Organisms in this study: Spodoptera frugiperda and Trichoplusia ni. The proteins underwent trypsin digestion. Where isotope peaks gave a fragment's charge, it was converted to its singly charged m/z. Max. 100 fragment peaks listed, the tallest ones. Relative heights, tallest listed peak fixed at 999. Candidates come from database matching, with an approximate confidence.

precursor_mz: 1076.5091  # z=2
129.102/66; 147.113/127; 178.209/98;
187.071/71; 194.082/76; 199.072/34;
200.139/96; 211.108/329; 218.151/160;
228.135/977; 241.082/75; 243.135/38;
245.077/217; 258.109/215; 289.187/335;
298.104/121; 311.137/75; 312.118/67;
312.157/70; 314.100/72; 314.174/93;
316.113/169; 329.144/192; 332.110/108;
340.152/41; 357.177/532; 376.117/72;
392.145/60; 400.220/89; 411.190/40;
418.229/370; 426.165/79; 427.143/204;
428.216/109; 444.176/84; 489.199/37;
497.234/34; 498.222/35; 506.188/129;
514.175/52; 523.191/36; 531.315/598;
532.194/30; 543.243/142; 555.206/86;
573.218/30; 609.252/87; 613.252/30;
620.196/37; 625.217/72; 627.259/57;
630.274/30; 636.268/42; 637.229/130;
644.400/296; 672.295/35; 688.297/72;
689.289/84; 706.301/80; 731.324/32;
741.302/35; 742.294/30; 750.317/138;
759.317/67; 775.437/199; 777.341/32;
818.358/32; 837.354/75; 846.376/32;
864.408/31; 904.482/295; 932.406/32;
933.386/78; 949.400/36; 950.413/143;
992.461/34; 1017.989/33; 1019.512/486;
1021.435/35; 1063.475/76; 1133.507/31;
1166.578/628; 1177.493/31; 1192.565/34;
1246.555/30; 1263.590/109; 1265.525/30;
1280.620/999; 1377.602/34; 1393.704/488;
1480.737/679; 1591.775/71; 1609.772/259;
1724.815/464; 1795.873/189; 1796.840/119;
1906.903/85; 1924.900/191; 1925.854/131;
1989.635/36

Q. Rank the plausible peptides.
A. VQEADESLNFDEMILEAAK
Probability: 99%

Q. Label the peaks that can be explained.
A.
* 1280.620 = y11+
* 228.135 = b2+
* 1480.737 = y13+
* 1166.578 = y10+
* 531.315 = y5+
* 357.177 = b3+
* 1393.704 = y12+
* 1019.512 = y9+
* 1724.815 = y15+
* 418.229 = y4+
* 289.187 = y3+
* 211.108 = b2-NH3+
* 644.400 = y6+
* 904.482 = y8+
* 1609.772 = y14+
* 245.077 = internal DE
* 258.109 = internal QE
* 775.437 = y7+
* 329.144 = internal QEA
* 1924.900 = y17+
* 316.113 = internal EAD
* 218.151 = y2+
* 543.243 = b5+
* 506.188 = internal NFDE
* 147.113 = y1+
* 298.104 = internal EAD-H2O
* 428.216 = b4+
* 1263.590 = y11-NH3+
* 332.110 = internal DES
* 200.139 = a2+
* 314.174 = internal LEA
* 400.220 = y4-H2O+
* 1906.903 = y17-H2O+
* 444.176 = internal QEAD
* 311.137 = internal QEA-H2O
* 376.117 = internal DEM
* 314.100 = internal DES-H2O
* 1591.775 = y14-H2O+
* 187.071 = internal AD
* 759.317 = b7+
* 129.102 = y1-H2O+
* 392.145 = internal FDE
* 340.152 = b3-NH3+
* 411.190 = b4-NH3+
* 243.135 = internal LE
* 489.199 = internal DEMI
* 672.295 = b6+
* 741.302 = b7-H2O+
* 1377.602 = b12+
* 731.324 = a7+
* 1133.507 = b10+
* 742.294 = b7-NH3+

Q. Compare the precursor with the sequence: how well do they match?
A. The calculated m/z comes out at 1076.5094, for an error of -0.2 ppm.

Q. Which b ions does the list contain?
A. b2, b3, b4, b5, b6, b7, b10 and b12.